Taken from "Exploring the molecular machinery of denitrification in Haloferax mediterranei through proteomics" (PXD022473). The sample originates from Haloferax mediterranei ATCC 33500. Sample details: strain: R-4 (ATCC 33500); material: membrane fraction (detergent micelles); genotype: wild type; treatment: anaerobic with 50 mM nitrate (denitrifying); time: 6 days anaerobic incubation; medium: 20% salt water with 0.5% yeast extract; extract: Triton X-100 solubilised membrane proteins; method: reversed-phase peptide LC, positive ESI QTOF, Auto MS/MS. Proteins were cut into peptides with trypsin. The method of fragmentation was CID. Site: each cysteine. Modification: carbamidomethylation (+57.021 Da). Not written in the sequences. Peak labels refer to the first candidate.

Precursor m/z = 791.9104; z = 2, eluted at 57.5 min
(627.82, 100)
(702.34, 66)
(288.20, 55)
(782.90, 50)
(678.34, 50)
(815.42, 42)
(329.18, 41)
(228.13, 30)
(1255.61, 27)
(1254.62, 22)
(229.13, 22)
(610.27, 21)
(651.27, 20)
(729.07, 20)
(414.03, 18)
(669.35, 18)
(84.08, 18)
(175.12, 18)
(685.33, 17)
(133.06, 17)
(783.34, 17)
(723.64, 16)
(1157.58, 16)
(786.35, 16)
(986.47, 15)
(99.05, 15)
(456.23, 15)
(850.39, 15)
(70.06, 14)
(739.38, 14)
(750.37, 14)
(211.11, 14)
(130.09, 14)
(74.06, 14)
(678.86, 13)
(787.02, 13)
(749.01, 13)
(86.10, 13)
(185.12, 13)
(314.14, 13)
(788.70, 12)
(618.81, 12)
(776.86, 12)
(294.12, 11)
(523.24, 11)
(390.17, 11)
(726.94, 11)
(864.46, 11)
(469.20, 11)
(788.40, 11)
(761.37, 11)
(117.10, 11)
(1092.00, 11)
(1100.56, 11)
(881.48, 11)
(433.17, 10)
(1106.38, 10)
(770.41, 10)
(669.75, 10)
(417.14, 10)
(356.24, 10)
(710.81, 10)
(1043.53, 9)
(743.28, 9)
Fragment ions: 627.82 -> y12²⁺; 702.34 -> y6; 288.20 -> y2; 782.90 -> parent-H2O²⁺; 678.34 -> y13²⁺; 815.42 -> y7; 329.18 -> b3; 228.13 -> b2; 1255.61 -> y12 iso1; 1254.62 -> y12; 669.35 -> y13-H2O²⁺; 175.12 -> y1; 1157.58 -> y11; 70.06 -> imm P; 750.37 -> b8-H2O; 211.11 -> b2-NH3; 74.06 -> imm T; 86.10 -> imm L/I; 618.81 -> y12-H2O²⁺; 523.24 -> b6-NH3; 864.46 -> b9-NH3; 1100.56 -> y10; 881.48 -> b9; 1043.53 -> y9
Ranked matches:
1. LNTPGGEVLPSDDIR 0.99
PTMs: none
Molecular formula: C67H111N19O25
Error: +4.0 ppm
Share of listed intensity explained: 55%
Neutral mass: 1581.806 Da
Residues whose order the peaks leave open: L1-N2, E7-V8, P10-D13